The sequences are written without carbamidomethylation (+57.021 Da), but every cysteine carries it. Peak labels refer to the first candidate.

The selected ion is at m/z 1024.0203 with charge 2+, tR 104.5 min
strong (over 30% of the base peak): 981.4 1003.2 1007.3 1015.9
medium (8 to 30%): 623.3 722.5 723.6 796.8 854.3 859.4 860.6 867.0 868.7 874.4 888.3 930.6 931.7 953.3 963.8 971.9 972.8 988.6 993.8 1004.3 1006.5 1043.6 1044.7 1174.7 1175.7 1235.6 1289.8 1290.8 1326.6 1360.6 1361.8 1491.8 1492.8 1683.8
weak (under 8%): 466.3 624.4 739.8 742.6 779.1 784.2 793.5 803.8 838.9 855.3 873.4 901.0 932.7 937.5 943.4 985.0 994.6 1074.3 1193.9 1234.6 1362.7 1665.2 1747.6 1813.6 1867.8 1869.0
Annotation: y5 (623.3); y5 isotope (624.4); y6 (722.5); y7 (859.4); b8 (873.4); y8 (930.6); p-NH3 2+ (1015.9); y9 (1043.6); y9 isotope (1044.7); y10 (1174.7); y11 (1289.8); y11 isotope (1290.8); y12 (1360.6); y13 (1491.8); y13 isotope (1492.8)
Peptide candidates:
1. LEEALMADMLAHVEELAR(+6.02), very high, 99%
Precursor mass error: +1.9 ppm
Matched intensity: 28%
Protein's organism: Mus musculus
Measured neutral mass: 2046.026 Da

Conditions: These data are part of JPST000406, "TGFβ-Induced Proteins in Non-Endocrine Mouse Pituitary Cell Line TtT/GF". The material is from Mus musculus. Proteolytic enzyme: trypsin. Data acquired on LTQ Orbitrap. Fragment masses are of low resolution, good to about 0.5 m/z.